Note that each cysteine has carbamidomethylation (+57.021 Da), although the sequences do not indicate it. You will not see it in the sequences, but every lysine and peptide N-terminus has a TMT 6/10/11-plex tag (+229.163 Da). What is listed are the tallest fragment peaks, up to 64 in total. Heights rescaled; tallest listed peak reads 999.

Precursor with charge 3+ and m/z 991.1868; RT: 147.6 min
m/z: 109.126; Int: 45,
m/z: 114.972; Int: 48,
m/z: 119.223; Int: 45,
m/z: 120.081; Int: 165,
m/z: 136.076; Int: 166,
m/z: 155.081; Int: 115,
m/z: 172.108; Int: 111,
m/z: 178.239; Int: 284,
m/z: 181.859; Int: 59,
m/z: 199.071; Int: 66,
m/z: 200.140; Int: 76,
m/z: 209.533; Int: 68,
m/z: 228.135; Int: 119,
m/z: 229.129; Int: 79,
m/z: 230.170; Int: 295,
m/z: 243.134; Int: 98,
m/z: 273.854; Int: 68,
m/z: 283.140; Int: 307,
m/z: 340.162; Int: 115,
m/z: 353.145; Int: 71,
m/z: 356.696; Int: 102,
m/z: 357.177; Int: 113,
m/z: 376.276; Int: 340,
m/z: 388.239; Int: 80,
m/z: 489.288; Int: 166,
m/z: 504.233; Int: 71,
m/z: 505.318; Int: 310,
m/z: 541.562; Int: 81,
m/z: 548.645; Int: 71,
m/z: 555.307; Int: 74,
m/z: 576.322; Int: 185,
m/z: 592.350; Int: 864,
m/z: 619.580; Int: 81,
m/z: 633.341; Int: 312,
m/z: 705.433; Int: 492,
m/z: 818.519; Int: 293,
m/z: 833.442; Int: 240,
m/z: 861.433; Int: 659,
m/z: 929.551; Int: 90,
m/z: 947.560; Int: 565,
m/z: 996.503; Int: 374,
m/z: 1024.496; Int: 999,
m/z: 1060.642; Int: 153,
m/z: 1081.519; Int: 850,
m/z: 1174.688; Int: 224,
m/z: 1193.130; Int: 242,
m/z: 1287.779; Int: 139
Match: GTTSGPMYGPGQSSFLNIELISEK, firm
Precursor error: -1.0 ppm
Matched intensity: 84%
What each peak is: 120.081 = immonium F, 136.076 = immonium Y, 155.081 = GP internal, 200.140 = LN-CO internal, 228.135 = LN internal, 230.170 = cleaved tag, 243.134 = IE internal, 283.140 = PGQ internal, 340.162 = GPGQ internal, 357.177 = NIE internal, 376.276 = y(1), 388.239 = b(2), 489.288 = b(3), 505.318 = y(2), 576.322 = b(4), 592.350 = y(3), 633.341 = b(5), 705.433 = y(4), 818.519 = y(5), 833.442 = a(7), 861.433 = b(7), 929.551 = y(6)-H2O, 947.560 = y(6), 996.503 = a(8), 1024.496 = b(8), 1060.642 = y(7), 1081.519 = b(9), 1174.688 = y(8), 1287.779 = y(9)

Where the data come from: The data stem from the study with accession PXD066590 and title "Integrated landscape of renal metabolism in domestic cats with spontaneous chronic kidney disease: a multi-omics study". Sample source (organism): Felis catus. The proteins were cleaved with trypsin. Tandem mass spectra were obtained on Orbitrap Fusion Lumos.